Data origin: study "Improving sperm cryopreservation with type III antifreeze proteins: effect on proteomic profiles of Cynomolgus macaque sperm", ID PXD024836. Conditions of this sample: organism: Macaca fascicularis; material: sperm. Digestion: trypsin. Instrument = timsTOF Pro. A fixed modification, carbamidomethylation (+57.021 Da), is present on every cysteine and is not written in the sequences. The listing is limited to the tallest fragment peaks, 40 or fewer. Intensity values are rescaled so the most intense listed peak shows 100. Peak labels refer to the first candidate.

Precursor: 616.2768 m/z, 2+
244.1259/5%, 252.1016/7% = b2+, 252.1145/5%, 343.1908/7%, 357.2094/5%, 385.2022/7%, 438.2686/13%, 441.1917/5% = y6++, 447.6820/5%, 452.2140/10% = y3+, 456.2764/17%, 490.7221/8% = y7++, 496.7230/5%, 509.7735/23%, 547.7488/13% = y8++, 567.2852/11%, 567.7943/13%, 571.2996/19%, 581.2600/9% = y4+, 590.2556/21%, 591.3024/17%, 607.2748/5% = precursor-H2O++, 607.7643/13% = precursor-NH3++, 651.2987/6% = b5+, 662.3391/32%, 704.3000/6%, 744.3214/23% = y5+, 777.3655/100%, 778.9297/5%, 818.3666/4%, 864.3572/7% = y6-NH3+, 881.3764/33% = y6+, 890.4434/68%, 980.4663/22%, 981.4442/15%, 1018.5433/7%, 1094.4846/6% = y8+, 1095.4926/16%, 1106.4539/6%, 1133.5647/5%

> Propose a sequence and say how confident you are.
HNVHYENYR (secure)

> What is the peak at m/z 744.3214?
It is y5+ at m/z 744.3214: the last 5 residues (YENYR), charge 1+.

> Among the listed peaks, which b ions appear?
b2 and b5.